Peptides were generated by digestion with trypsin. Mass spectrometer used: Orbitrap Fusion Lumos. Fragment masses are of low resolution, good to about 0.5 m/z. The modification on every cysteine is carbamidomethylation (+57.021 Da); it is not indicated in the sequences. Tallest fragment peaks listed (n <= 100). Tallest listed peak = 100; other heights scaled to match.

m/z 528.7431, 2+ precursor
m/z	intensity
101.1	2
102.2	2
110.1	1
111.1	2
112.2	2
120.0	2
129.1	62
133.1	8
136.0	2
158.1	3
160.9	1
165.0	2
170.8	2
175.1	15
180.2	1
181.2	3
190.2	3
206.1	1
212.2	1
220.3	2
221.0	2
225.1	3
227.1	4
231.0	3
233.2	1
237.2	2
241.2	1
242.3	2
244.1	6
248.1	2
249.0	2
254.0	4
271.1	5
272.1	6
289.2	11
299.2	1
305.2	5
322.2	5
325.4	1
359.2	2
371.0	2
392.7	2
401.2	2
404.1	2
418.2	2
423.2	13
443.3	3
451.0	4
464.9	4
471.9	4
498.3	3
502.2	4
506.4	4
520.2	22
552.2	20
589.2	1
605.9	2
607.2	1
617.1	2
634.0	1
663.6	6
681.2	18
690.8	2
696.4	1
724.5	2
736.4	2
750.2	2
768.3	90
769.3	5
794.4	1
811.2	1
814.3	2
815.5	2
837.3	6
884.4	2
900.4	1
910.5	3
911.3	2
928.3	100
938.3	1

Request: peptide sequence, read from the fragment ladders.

Given a precursor m/z of 528.7431 and a charge of 2+, the neutral mass equals 1055.472 Da.

Reading from the C-terminal end, the y series starts at water plus a proton (19.018):
y1 175.1: +156.1 = R
y2 322.2: +147.1 = F
y3 423.2: +101.0 = T
y4 552.2: +129.0 = E
y5 681.2: +129.0 = E
y6 768.3: +87.1 = S
y7 928.3: +160.0 = C(+57.02)
Taking the last y ion from MH+ leaves 128.2 = K/Q

Record: peptide KCSEETFR, matched; mass 1055.471 Da, calculated. The masses do not tell K from Q, so that choice is not read from the ladders.

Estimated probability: 99%
Ions assigned: 928.3 y7, 768.3 y6, 552.2 y4, 681.2 y5, 175.1 y1, 423.2 y3, 289.2 b2, 272.1 b2-NH3, 271.1 b2-H2O, 305.2 y2-NH3, 769.3 y6 iso1, 322.2 y2, 158.1 y1-NH3, 120.0 imm. F